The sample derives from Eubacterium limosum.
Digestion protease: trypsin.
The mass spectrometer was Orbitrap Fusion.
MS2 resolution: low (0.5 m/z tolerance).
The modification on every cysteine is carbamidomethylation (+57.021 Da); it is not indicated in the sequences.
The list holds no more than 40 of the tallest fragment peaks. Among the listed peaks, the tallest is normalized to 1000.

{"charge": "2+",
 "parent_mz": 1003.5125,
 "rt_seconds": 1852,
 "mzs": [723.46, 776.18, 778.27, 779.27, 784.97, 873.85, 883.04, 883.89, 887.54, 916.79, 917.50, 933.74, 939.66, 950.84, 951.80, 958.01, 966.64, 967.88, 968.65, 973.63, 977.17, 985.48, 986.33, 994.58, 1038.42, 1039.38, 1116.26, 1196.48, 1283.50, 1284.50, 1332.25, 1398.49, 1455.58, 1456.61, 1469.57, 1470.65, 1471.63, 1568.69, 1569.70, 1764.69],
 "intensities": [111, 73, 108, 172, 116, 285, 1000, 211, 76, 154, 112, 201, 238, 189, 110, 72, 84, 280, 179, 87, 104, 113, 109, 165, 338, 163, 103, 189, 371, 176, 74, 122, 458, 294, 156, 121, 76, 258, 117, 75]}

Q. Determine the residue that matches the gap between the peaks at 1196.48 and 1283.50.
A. The separation is 87.02, consistent with serine (S) at residue mass 87.03.

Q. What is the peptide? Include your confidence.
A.
1) KLPVIGDSGTPYEEELMK (confidence 99%)

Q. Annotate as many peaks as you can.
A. y16++ 883.04; y13 1455.58; y11 1283.50; y8 1038.42; y13 M+1 1456.61; y16-H2O++ 873.85; y14 1568.69; y17++ 939.66; y10 1196.48; y11 M+1 1284.50; precursor-H2O++ 994.58; y8 M+1 1039.38; b14-NH3 1469.57; y12 1398.49; b14-NH3 M+1 1470.65; y14 M+1 1569.70; y14++ 784.97; b7 723.46; y6 778.27; y16 1764.69